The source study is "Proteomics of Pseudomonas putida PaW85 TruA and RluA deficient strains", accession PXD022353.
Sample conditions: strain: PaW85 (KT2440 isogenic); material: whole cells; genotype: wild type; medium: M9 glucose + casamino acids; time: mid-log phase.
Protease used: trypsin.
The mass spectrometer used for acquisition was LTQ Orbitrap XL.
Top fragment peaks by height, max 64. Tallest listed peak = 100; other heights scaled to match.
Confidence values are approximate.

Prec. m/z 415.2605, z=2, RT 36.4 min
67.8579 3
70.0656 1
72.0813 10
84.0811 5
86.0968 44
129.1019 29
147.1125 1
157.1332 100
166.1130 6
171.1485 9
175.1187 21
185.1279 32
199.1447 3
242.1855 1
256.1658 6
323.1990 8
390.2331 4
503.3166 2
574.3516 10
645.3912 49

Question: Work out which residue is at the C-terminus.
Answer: It is lysine (K).

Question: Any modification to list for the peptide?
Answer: The answer is no.

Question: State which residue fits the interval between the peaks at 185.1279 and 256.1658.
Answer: The spacing of 71.0379 matches alanine (A), whose residue mass is 71.0371.

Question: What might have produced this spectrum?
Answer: AIAAIKDK (highly likely)

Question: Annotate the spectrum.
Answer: 84.0811 imm K-NH3 | 86.0968 imm L/I | 129.1019 y1-H2O+ | 147.1125 y1+ | 157.1332 a2+ | 185.1279 b2+ | 242.1855 IK internal | 256.1658 b3+ | 323.1990 y6++ | 390.2331 y3+ | 503.3166 y4+ | 574.3516 y5+ | 645.3912 y6+

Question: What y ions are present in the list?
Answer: y1, y3, y4, y5 and y6.

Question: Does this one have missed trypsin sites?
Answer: Missed cleavage count: 1; located after K6.

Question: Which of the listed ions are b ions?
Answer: b2 and b3.

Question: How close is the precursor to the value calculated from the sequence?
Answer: The error is -0.5 ppm relative to the theoretical m/z of 415.2607.